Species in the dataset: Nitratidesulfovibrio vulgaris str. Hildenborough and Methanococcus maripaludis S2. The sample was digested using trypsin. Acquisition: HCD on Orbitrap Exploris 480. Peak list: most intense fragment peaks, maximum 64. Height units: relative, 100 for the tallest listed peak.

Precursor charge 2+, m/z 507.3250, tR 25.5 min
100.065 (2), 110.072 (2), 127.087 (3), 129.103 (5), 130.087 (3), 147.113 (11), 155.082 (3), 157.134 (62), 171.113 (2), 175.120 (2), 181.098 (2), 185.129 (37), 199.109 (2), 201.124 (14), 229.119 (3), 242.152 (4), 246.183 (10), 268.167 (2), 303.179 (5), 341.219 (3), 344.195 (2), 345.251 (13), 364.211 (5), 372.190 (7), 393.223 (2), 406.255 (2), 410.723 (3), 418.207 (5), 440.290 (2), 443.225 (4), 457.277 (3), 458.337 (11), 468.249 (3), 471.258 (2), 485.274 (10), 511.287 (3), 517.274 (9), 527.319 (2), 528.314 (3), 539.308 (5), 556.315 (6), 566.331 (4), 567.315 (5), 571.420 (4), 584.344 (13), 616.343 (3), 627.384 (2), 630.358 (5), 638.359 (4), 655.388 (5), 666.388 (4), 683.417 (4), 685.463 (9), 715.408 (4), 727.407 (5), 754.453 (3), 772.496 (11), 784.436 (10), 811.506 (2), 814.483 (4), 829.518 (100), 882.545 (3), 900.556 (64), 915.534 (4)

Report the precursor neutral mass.
From (m/z − 1.00728) × 2 we get 1012.635 Da.

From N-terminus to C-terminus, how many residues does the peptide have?
Peptide length = 10 residues.

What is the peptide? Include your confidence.
#1 LAGSNLLVVK (confidence 0.99)

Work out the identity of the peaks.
{"129.103": "y1-H2O", "130.087": "y1-NH3", "147.113": "y1", "157.134": "a2", "185.129": "b2", "242.152": "b3", "246.183": "y2", "341.219": "NLL internal", "345.251": "y3", "372.190": "GSNL internal", "406.255": "y8-H2O(2+)", "440.290": "NLLV internal", "443.225": "b5", "458.337": "y4", "528.314": "a6", "556.315": "b6", "571.420": "y5", "685.463": "y6", "772.496": "y7", "811.506": "y8-H2O", "829.518": "y8", "882.545": "y9-H2O", "900.556": "y9"}
Another precursor seems to contribute: DLGPLVDGAR [z=2] - y1 175.120, b2 229.119, y3 303.179, y4 418.207, y5 517.274, y6 630.358, y8 784.436